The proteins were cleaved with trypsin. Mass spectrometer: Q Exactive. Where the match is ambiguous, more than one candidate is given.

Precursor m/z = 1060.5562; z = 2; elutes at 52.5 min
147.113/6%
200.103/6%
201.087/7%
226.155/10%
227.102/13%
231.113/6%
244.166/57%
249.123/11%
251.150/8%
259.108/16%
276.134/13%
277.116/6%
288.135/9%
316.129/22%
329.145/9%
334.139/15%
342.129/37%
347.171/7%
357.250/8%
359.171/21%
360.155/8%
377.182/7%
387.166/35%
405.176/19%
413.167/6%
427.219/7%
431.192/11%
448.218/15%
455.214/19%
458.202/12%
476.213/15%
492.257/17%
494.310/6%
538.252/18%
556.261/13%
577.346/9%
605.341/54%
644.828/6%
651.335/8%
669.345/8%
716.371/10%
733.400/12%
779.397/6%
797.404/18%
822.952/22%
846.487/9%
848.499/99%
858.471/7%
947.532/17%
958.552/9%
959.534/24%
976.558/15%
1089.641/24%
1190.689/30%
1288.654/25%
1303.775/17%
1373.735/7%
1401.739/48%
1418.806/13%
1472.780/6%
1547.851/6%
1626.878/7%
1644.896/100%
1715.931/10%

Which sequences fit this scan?
EFGAAPEDLTLQPSGLHIPK - high, 99%

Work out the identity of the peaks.
147.11 [y1]; 200.10 [GAA internal]; 226.16 [y2-H2O]; 227.10 [PE internal]; 244.17 [y2]; 249.12 [a2]; 251.15 [LH internal]; 259.11 [b2-H2O]; 276.13 [FGA internal]; 277.12 [b2]; 316.13 [b3-H2O]; 334.14 [b3]; 342.13 [PED internal]; 347.17 [FGAA internal]; 357.25 [y3]; 377.18 [a4]; 387.17 [b4-H2O]; 405.18 [b4]; 413.17 [APED internal]; 448.22 [a5]; 455.21 [PEDL internal]; 458.20 [b5-H2O]; 476.21 [b5]; 492.26 [PSGLH internal]; 494.31 [y4]; 556.26 [PEDLT internal]; 605.34 [PSGLHI internal]; 669.35 [PEDLTL internal]; 822.95 [y15++]; 848.50 [y8]; 858.47 [y16++]; 958.55 [y9-H2O]; 959.53 [y9-NH3]; 976.56 [y9]; 1089.64 [y10]; 1190.69 [y11]; 1303.78 [y12]; 1418.81 [y13]; 1547.85 [y14]; 1626.88 [y15-H2O]; 1644.90 [y15]; 1715.93 [y16]

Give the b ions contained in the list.
b2, b3, b4 and b5.